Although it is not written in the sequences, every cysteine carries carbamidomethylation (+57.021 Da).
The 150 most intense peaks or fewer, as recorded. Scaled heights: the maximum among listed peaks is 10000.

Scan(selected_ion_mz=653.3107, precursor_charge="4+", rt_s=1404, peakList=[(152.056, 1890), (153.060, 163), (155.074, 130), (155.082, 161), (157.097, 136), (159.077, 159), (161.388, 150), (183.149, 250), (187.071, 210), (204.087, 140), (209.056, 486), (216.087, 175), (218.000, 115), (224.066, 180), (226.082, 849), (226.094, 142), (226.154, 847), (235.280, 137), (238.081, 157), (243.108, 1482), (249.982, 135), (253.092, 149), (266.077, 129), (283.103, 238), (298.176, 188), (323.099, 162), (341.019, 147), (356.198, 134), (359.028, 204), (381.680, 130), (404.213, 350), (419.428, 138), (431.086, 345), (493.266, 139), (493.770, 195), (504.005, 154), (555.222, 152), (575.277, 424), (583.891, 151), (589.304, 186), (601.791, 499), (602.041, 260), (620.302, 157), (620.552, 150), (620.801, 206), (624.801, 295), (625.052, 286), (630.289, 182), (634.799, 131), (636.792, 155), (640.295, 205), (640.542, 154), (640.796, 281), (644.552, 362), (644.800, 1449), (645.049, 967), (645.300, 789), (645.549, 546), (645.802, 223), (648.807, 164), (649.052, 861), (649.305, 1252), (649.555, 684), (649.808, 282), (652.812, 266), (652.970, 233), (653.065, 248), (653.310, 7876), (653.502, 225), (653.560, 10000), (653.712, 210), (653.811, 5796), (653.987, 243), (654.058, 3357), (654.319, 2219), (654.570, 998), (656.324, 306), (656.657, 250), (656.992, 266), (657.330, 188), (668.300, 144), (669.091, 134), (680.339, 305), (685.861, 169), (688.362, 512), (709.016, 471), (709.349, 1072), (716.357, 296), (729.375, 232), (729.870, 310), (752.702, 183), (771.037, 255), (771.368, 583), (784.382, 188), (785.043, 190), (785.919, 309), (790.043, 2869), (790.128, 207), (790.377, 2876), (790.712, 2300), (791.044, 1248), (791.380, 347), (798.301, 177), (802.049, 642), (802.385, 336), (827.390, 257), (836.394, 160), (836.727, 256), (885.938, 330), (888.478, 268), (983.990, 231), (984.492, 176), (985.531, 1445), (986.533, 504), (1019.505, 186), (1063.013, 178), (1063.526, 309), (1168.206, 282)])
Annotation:
| m/z | ion |
|---|---|
| 226.082 | b2-NH3+ |
| 243.108 | b2+ |
| 283.103 | b3-NH3+ |
| 298.176 | int. PSI |
| 404.213 | y4+ |
| 493.266 | y10++ |
| 575.277 | y6+ |
| 624.801 | y25++++ |
| 625.052 | y25++++ iso1 |
| 648.807 | parent-H2O++++ |
| 649.052 | parent-NH3++++ |
| 649.305 | parent-NH3++++ iso1 |
| 649.555 | parent-NH3++++ iso2 |
| 649.808 | parent-NH3++++ iso3 |
| 653.310 | parent++++ |
| 653.560 | parent++++ iso1 |
| 653.811 | parent++++ iso2 |
| 654.058 | parent++++ iso3 |
| 656.324 | y19+++ |
| 656.657 | y19+++ iso1 |
| 656.992 | y19+++ iso2 |
| 657.330 | y19+++ iso3 |
| 685.861 | y13++ |
| 688.362 | y7+ |
| 709.016 | y21+++ |
| 709.349 | y21+++ iso1 |
| 729.375 | y14++ |
| 729.870 | y14++ iso1 |
| 771.037 | y23+++ |
| 771.368 | y23+++ iso1 |
| 785.919 | y15++ |
| 790.043 | y24+++ |
| 790.377 | y24+++ iso1 |
| 790.712 | y24+++ iso2 |
| 791.044 | y24+++ iso3 |
| 888.478 | y9+ |
| 983.990 | y19++ |
| 984.492 | y19++ iso1 |
| 985.531 | y10+ |
| 986.533 | y10+ iso1 |
| 1019.505 | y20++ |
| 1063.013 | y21++ |
First choice: NQGGESASDGHISCPKPSIIGNAGEK - near certain, 99%
Matched intensity: 68%
Backbone bonds with an ion: 14 of 25
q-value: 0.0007
Observed mass: 2609.214 Da
Stretches of unproven order: G4-E5, S8-H11, C14-K16, S18-I19, G21-N22, A23-K26

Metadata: Proteins were subjected to digestion with trypsin. These are HCD spectra.